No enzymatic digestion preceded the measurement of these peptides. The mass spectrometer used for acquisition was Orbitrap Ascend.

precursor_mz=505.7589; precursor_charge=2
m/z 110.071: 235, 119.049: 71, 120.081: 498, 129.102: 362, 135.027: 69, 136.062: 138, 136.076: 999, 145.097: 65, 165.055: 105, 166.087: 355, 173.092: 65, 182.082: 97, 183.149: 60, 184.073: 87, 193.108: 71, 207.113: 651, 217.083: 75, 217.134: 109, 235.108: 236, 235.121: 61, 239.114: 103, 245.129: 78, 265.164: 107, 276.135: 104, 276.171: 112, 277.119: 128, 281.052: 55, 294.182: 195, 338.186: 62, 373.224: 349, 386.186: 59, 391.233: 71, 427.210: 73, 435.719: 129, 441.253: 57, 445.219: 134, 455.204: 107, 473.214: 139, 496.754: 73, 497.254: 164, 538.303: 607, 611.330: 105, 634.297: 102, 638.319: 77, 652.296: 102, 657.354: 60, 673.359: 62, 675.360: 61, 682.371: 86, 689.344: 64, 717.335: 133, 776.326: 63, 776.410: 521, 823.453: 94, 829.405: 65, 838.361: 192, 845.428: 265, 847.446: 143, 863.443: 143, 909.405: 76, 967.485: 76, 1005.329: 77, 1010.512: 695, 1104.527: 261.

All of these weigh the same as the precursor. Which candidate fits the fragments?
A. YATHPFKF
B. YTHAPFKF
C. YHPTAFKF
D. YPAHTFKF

YATHPFKF (A). Matched fragment ions of the b and y series: 12 for A, 8 for B, 6 for C and 6 for D.

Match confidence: very high, 99%
Fragment matches: 110.071: imm. H | 120.081: imm. F | 136.076: imm. Y | 145.097: internal AT-CO | 166.087: y1 | 173.092: internal AT | 207.113: a2 | 217.134: internal PF-CO | 235.108: b2 | 235.121: internal HP | 239.114: internal TH | 245.129: internal PF | 276.171: y2-H2O | 294.182: y2 | 338.186: y5^2 | 373.224: internal PFK | 441.253: y3 | 445.219: a4 | 455.204: b4-H2O | 473.214: b4 | 496.754: parent-H2O^2 | 538.303: y4 | 675.360: y5 | 689.344: a6 | 717.335: b6 | 776.410: y6 | 845.428: b7 | 847.446: y7 | 1010.512: parent